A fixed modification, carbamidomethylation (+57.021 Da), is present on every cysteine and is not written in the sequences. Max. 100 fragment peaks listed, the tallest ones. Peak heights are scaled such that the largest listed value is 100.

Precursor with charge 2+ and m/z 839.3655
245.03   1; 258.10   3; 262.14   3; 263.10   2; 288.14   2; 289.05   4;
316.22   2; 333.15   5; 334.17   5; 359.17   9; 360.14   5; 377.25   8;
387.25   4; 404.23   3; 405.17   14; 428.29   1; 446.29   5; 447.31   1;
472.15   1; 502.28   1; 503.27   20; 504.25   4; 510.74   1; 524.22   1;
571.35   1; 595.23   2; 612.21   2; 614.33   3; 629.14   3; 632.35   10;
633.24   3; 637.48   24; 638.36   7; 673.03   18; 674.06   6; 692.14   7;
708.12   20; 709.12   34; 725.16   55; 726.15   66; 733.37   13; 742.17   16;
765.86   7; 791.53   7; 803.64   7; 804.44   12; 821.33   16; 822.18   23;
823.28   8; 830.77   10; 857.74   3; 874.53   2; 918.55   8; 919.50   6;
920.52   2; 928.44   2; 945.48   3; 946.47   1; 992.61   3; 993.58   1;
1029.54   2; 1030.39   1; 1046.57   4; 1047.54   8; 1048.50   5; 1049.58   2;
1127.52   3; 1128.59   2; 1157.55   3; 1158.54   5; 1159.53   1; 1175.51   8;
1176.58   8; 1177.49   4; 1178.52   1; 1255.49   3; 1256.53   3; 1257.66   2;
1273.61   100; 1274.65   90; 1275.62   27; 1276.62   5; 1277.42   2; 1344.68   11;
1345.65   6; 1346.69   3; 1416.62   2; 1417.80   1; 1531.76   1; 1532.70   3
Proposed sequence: FN[Deamidated]AAPEENATEGPSDK
Reliability: 95%
Elemental formula: C70H104N18O30; Calculated monoisotopic mass: 1676.7166 Da; Precursor mass error: -0.1 ppm; Share of listed intensity explained: 51%; Cleavages seen: 12 of 15; Source protein: Transcription regulatory protein SNF12 (SNF12, P53628); Location: 202-217
Fragment matches: {"262.14": "y2", "446.29": "y4", "503.27": "y5", "632.35": "y6", "733.37": "y7", "804.44": "y8", "918.55": "y9", "1047.54": "y10", "1176.58": "y11", "1273.61": "y12", "637.48": "y12++", "1344.68": "y13", "673.03": "y13++", "765.86": "y15++", "334.17": "b3", "405.17": "b4", "502.28": "b5", "874.53": "b8", "945.48": "b9", "1046.57": "b10", "1175.51": "b11", "1416.62": "b14", "1256.53": "y12-NH3", "316.22": "b3-H2O", "387.25": "b4-H2O", "928.44": "b9-NH3", "1157.55": "b11-H2O", "377.25": "a4", "447.31": "y4 M+1", "504.25": "y5 M+1", "633.24": "y6 M+1", "946.47": "b9 M+1", "1048.50": "y10 M+1", "1177.49": "y11 M+1", "1257.66": "y12-NH3 M+1", "1274.65": "y12 M+1", "1345.65": "y13 M+1", "1417.80": "b14 M+1"}

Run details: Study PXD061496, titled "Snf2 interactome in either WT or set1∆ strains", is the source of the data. The sample was sourced from Saccharomyces cerevisiae. The study asks whether the histone H3K4 methyltransferase complex SET1C/COMPASS interacts with and methylates the SWI/SNF remodeler subunit Snf2 in vivo. GFP-tagged Snf2 was affinity-purified with GFP nanobodies from wild-type and set1 deletion yeast strains (three biological replicates each, plus untagged controls), and co-purifying proteins and modifications were identified by LC-MS/MS. Recorded for this sample: material: Snf2-GFP affinity purification; extract: GFP nanobody pull-down, in-gel trypsin digest. Protein digestion was performed with trypsin. The mass spectrometer used for acquisition was Orbitrap Fusion. Expect fragment mass errors of up to 0.5 m/z.